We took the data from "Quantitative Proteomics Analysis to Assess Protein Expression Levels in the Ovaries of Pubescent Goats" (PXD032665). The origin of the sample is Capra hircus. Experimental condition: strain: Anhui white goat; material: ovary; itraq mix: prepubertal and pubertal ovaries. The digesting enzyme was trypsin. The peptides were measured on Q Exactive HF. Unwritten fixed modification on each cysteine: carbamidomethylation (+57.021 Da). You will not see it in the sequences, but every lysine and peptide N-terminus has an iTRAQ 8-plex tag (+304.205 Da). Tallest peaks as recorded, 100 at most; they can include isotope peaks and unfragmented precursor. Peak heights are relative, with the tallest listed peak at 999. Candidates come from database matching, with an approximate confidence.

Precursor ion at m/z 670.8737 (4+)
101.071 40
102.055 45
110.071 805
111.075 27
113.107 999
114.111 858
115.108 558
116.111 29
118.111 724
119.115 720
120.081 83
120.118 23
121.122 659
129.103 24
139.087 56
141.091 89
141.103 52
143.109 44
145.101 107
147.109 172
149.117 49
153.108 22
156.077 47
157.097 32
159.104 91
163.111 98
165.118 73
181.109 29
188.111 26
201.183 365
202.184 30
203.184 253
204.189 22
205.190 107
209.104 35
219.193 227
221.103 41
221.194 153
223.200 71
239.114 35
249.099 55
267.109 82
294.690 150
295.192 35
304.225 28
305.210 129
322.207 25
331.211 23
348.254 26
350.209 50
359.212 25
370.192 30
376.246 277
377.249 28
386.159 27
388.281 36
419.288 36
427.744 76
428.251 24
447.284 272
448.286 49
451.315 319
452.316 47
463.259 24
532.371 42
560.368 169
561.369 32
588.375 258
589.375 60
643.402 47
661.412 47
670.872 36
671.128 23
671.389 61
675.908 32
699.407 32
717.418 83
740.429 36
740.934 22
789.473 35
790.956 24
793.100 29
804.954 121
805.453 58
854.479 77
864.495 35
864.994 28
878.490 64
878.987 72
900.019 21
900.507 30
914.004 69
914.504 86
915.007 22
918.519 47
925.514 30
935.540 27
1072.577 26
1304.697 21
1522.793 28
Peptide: AALTQEKEEFAHEHK
Match confidence: 99%
PTMs: only the fixed ones | Formula: C98[13C]21H190N31[15N]3O35 | Theoretical neutral mass: 2679.4748 Da | Mass error: -3.4 ppm | Bond coverage: 14 of 14 | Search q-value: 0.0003 | Observed mass: 2679.466 Da | Order not shown by the fragments: none
Annotation:
mz,ion
113.107,reporter ion
114.111,reporter ion
110.071,imm. H
118.111,reporter ion
119.115,reporter ion
121.122,reporter ion
115.108,reporter ion
451.315,y1
376.246,b1
447.284,b2
588.375,y2
560.368,b3
294.690,y2++
305.210,cleaved tag
804.954,b9++
914.504,b11++ isotope
717.418,y3
267.109,int(HE)
854.479,y4
427.744,y4++
878.987,b10++ isotope
914.004,b11++
878.490,b10++
589.375,y2 isotope
805.453,b9++ isotope
249.099,int(HE-H2O)
350.209,y3-H2O++
448.286,b2 isotope
918.519,b6
643.402,b4-H2O
661.412,b4
452.316,y1 isotope
102.055,imm. E
532.371,a3
101.071,imm. Q
670.872,precursor++++
419.288,a2
740.429,b8++
209.104,int(AH)
239.114,int(HE-CO)
789.473,b5
295.192,y2++ isotope
561.369,b3 isotope
699.407,y3-H2O
675.908,b7++
925.514,y5
900.507,b6-H2O
181.109,int(AH-CO)
116.111,reporter ion
377.249,b1 isotope
111.075,imm. H isotope
348.254,a1
1072.577,y6
359.212,y3++
463.259,y5++
120.118,reporter ion
671.128,precursor++++ isotope
915.007,b11++ 2nd isotope
740.934,b8++ isotope